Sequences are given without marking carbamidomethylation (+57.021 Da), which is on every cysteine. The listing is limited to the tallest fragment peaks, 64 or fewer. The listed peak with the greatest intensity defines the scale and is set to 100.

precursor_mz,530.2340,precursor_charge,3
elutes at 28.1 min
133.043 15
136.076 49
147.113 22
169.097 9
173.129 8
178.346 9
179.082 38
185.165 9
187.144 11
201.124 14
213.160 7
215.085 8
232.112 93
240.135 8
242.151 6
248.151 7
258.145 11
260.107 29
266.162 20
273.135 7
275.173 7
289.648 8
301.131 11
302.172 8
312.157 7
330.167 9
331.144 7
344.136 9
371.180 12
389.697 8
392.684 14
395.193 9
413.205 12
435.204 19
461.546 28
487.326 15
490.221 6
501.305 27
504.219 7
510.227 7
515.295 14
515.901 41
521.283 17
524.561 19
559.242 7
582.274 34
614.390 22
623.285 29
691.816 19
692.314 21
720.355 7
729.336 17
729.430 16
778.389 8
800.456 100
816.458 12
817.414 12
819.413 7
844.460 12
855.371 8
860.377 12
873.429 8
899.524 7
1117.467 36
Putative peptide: [Carbamyl]-YHKPCMFFCQK
ID confidence: 85%
Other candidates: none in contention
Molecular formula: C71H101N19O17S3 | Backbone bonds with an ion: 9 of 10 | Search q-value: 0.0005 | Precursor neutral mass: 1587.680 Da | Order taken from the database: P4-C5
Peak assignments: 133.04: imm. C(cam), 136.08: imm. Y, 147.11: y1, 179.08: a1, 258.15: y2-NH3, 275.17: y2, 344.14: b2, 435.20: y3, 461.55: y10+++, 504.22: b7++, 524.56: precursor-NH3+++, 559.24: y8++, 582.27: y4, 623.29: y9++, 691.82: y10++, 692.31: y10++ isotope, 729.34: y5, 860.38: y6, 1117.47: y8

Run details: Sample species: Arabidopsis thaliana. Conditions of this sample: material: whole seedlings; time: 11 days old. The protein sample was treated with trypsin for digestion. Spectra were acquired by HCD fragmentation; the instrument was Orbitrap Fusion Lumos.